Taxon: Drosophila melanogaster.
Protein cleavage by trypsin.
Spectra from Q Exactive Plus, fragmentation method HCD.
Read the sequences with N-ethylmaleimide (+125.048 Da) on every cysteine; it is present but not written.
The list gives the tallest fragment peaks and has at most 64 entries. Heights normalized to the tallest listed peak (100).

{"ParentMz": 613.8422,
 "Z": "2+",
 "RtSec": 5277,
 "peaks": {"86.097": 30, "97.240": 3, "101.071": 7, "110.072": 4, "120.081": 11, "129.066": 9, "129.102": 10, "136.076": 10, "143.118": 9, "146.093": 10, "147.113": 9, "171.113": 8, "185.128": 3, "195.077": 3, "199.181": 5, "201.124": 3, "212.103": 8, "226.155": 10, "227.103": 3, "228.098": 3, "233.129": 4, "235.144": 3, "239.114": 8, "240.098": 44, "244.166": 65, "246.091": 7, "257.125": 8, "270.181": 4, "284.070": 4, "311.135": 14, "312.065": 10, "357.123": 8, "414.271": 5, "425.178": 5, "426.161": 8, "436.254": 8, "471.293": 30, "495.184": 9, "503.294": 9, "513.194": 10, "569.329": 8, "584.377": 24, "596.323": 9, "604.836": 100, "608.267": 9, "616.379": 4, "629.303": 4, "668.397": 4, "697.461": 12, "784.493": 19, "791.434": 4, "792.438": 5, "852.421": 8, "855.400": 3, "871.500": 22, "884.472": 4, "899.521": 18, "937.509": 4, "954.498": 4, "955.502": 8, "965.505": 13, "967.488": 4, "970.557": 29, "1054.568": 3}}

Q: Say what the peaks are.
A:
  147.113 y1 +K
  244.166 y2 +P
  414.271 y4 +GL
  471.293 y5 +G
  584.377 y6 +L
  697.461 y7 +L
  784.493 y8 +S
  899.521 y9 +D
  970.557 y10 +A
  257.125 b2 +QQ
  129.102 y1-H2O
  226.155 y2-H2O
  239.114 b2-H2O
  240.098 b2-NH3
  311.135 b3-NH3
  425.178 b4-H2O
  426.161 b4-NH3
  513.194 b5-NH3
  852.421 b9-H2O
  965.505 b10-H2O
  101.071 a1
  604.836 p-H2O++
  143.118 internal-LG-CO
  171.113 internal-LG
  201.124 internal-SL
  86.097 imm(L/I)

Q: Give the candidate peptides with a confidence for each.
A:
  QQADSLLGGLPK | 99%

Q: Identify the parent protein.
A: Nucleolar protein 58 (nop5, Q9VM69), residues 122 to 133 (other genes whose proteins hold it: 1).

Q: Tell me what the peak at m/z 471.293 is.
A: What appears at m/z 471.293 is y5, namely the last 5 residues (GGLPK), charge 1+.

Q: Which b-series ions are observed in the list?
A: b2.

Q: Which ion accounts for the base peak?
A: m/z 604.836 corresponds to p-H2O++, i.e. the whole peptide after loss of water.